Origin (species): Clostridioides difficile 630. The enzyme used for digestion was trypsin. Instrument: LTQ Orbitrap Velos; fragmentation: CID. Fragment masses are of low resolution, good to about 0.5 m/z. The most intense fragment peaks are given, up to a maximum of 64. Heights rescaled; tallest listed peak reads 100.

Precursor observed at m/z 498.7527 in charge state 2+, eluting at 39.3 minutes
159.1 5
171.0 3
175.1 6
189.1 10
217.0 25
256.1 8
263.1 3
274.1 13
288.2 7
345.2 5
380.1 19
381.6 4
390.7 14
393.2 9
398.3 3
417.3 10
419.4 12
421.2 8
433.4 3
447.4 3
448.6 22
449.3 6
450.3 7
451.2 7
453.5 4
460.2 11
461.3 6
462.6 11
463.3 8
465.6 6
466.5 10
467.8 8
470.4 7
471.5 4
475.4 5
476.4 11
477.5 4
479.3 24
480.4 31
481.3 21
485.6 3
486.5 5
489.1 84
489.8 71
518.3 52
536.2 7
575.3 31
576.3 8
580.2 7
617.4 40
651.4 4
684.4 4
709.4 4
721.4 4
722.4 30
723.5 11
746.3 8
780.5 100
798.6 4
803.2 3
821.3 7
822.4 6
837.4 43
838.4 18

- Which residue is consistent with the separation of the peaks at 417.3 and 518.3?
  The residue mass of threonine (T) is 101.0, which matches the gap of 101.0.

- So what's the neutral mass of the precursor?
  Mass (neutral) 995.491 Da, computed as (m/z − 1.00728) × 2.

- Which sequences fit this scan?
    SEYVTELR, confident

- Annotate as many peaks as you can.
  y1 175.1
a2 189.1
b2 217.0
y2 288.2
b3 380.1
y6 2+ 390.7
y3 417.3
b4 479.3
parent-H2O 2+ 489.8
y4 518.3
b5 580.2
y5 617.4
b6 709.4
y6 780.5
b7 822.4

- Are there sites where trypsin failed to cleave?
  There are none.

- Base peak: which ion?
  mz=780.5; ion=y6; description=the last 6 residues (YVTELR), charge 1+

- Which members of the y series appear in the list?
  y1, y2, y3, y4, y5 and y6.

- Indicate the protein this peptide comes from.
  Nuclease SbcCD subunit C (sbcC, Q18AP3), residues 500 to 507.